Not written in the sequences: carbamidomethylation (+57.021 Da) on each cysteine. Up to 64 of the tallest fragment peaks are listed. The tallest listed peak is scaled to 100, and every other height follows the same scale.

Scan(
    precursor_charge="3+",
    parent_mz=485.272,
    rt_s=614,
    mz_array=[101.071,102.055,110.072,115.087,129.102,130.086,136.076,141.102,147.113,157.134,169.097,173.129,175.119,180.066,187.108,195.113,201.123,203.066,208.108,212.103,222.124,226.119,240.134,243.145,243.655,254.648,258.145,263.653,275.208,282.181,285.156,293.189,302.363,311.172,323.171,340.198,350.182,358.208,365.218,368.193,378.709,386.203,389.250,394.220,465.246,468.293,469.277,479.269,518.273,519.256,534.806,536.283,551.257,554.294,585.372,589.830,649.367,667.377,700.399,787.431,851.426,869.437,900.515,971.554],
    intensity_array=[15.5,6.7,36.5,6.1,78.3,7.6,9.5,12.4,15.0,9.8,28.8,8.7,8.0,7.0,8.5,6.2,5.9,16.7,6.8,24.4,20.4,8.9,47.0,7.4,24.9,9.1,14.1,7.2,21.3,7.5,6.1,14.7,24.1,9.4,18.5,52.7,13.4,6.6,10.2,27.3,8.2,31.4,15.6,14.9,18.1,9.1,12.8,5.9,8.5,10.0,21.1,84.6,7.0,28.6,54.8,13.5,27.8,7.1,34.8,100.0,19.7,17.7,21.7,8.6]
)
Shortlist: {"EKQPAISDVPNKK": "99%"}
Modified residues: none | Measured neutral mass: 1452.794 Da
Annotated peaks: 101.071 (immonium Q), 102.055 (a1), 129.102 (y1-H2O), 130.086 (y1-NH3), 141.102 (PA-CO internal), 147.113 (y1), 169.097 (PA internal), 173.129 (IS-CO internal), 201.123 (IS internal), 203.066 (SD internal), 212.103 (PN internal), 226.119 (QP internal), 240.134 (b2-H2O), 243.145 (NK internal), 243.655 (y4++), 258.145 (b2), 275.208 (y2), 282.181 (PAI internal), 293.189 (y5++), 311.172 (VPN internal), 340.198 (PNK internal), 358.208 (a3), 368.193 (b3-H2O), 386.203 (b3), 389.250 (y3), 394.220 (y7++), 465.246 (b4-H2O), 468.293 (y4-H2O), 469.277 (y4-NH3), 479.269 (precursor-H2O+++), 534.806 (y10++), 536.283 (b5-H2O), 554.294 (b5), 585.372 (y5), 589.830 (y11-H2O++), 649.367 (b6-H2O), 667.377 (b6), 700.399 (y6), 787.431 (y7), 851.426 (b8-H2O), 869.437 (b8), 900.515 (y8), 971.554 (y9)

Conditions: Origin (species): Legionella pneumophila. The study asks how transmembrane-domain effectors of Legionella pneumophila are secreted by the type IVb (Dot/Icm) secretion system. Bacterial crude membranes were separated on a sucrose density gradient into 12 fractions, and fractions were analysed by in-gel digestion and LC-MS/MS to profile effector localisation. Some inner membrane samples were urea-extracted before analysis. Peptides were produced with trypsin as the protease. Acquisition details: instrument Q Exactive, fragmentation HCD.